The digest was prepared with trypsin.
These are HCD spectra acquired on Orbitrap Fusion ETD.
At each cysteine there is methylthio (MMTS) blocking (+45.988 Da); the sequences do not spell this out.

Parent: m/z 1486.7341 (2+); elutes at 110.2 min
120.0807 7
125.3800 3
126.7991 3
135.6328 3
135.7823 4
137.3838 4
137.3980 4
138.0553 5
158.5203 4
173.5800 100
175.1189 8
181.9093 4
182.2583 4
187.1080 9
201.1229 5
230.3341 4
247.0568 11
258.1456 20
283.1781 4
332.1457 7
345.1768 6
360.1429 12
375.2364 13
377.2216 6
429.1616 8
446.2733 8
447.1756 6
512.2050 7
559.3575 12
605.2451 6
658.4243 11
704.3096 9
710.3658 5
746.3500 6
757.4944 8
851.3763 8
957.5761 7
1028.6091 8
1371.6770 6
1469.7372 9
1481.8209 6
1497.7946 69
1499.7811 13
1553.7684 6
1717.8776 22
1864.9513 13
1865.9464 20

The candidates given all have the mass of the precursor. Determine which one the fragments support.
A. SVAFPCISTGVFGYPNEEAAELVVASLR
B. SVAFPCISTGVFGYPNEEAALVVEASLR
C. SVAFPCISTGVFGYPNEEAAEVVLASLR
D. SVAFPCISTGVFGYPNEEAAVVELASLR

The answer is C, SVAFPCISTGVFGYPNEEAAEVVLASLR. In terms of matched b and y ions, the counts are 12 for A, 11 for B, 14 for C and 12 for D.

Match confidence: confident
Assignments: y1+ at 175.1189, y3+ at 375.2364, y4+ at 446.2733, y5+ at 559.3575, y6+ at 658.4243, y7+ at 757.4944, y9+ at 957.5761, y10+ at 1028.6091, y14+ at 1497.7946, y16+ at 1717.8776, y17+ at 1864.9513, b2+ at 187.1080, b3+ at 258.1456, b8+ at 851.3763, internal-IS at 201.1229, internal-PC at 247.0568, internal-STGV at 345.1768, internal-PCI at 360.1429, internal-PCIS at 447.1756, internal-PCISTG at 605.2451, Imm-F at 120.0807, y17+ 13C at 1865.9464